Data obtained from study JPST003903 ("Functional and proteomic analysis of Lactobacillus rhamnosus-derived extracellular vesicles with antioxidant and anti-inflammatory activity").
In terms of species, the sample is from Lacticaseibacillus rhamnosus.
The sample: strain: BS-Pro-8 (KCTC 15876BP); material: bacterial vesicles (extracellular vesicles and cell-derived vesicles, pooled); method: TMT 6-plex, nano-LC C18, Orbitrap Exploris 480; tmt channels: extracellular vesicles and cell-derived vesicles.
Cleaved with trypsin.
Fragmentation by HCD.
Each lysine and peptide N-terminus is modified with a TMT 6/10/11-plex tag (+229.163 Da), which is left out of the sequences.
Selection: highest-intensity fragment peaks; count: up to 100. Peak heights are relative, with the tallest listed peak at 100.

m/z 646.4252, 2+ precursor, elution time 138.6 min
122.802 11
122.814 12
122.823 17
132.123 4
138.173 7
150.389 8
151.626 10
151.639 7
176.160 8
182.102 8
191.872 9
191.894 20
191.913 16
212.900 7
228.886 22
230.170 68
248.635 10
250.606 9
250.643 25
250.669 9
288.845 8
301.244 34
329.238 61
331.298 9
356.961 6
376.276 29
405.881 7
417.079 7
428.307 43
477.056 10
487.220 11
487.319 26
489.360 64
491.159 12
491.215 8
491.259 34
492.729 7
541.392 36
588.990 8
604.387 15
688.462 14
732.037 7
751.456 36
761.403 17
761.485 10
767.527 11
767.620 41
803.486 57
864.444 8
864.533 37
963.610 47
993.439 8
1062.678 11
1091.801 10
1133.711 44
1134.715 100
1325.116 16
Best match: VVLFDLK [0.99]
Formula: C57[13C]8H108N10[15N]2O14
Theoretical neutral mass: 1290.8317 Da
Explained intensity: 45%
Cleavages seen: 6 of 6
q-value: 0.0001
Protein match: Gluconokinase (gntK, A0AAP8IZQ7)
Residues: 18-24
Species: Lacticaseibacillus rhamnosus
Order not fixed by the main ion series: none
Annotated peaks:
230.170: whole tag
301.244: a1
329.238: b1
376.276: y1
428.307: b2
489.360: y2
541.392: b3
604.387: y3
688.462: b4
751.456: y4
803.486: b5
864.533: y5
963.610: y6